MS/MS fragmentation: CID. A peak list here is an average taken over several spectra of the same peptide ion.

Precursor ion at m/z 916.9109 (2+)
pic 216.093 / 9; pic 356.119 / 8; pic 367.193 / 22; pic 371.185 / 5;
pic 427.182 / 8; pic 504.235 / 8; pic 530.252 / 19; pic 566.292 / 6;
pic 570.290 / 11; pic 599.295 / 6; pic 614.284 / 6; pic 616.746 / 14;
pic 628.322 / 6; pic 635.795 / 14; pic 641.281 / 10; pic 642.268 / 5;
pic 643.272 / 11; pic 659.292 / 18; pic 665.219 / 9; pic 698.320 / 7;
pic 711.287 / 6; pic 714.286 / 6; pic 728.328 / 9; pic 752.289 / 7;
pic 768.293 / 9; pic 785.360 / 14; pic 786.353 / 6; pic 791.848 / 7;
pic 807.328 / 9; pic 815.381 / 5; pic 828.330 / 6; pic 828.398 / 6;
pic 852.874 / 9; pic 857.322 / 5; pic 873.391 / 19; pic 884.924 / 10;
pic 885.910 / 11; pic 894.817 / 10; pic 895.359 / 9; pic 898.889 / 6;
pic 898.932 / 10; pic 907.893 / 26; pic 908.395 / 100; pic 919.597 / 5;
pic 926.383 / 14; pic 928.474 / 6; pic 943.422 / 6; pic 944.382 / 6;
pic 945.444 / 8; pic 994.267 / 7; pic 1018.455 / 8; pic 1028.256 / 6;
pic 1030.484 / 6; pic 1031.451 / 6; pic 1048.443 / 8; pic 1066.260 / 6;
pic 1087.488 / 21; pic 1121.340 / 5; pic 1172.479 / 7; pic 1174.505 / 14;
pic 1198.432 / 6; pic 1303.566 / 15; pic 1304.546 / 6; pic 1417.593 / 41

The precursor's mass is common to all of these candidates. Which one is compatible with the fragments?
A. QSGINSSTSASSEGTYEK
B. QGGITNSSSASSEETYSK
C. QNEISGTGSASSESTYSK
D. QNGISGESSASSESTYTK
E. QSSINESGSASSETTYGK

QSSINESGSASSETTYGK, choice E. Ion types: b and y; matched: 2 for A, 1 for B, 2 for C, 5 for D and 13 for E.

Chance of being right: 0.99
Annotation: b2 (216.093), y3 (367.193), b5 (530.252), b6-H2O (641.281), b6-NH3 (642.268), y13-H2O 2+ (643.272), b6 (659.292), y6 (698.320), b7-H2O (728.328), y7 (785.360), y7 isotope (786.353), y17 2+ (852.874), parent-H2O 2+ (907.893), parent-NH3 2+ (908.395), y9-NH3 (926.383), y9 (943.422), b10-NH3 (944.382), b11 (1048.443), y11 (1087.488), y12 (1174.505), y13 (1303.566), y14 (1417.593)